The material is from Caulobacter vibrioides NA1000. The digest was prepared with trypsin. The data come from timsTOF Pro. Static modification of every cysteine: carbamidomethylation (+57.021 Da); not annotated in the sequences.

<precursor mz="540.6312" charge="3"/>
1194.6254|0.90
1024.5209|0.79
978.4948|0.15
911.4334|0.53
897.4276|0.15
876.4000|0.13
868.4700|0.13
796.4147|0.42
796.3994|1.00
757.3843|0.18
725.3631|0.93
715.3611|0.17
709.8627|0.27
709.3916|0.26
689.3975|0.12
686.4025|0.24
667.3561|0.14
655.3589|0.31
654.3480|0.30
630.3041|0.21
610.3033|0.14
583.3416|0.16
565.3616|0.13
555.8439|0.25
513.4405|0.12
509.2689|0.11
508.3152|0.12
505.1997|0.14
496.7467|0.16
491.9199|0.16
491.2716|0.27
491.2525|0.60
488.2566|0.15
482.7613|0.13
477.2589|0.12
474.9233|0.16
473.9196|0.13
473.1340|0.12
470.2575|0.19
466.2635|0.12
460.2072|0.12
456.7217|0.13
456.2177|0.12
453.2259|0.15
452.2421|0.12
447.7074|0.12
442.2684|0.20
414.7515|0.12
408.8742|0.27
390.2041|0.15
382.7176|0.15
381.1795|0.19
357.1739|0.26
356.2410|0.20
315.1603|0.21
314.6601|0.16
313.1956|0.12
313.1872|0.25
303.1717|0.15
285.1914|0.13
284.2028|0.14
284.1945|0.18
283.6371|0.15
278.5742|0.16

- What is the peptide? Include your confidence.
  - LAQLGLLDAPHTSAGR: 99%

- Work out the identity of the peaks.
  303.1717  y3+
390.2041  y4+
491.2525  y5+
314.6601  y6++
725.3631  y7+
796.3994  y8+
911.4334  y9+
456.2177  y9++
1024.5209  y10+
1194.6254  y12+
654.3480  y13++
313.1872  b3+
610.3033  y6-H2O+
447.7074  y9-NH3++
709.3916  y14-H2O++
709.8627  y14-NH3++
466.2635  b5-NH3+
285.1914  a3+
284.1945  LGL internal
456.7217  y9++ isotope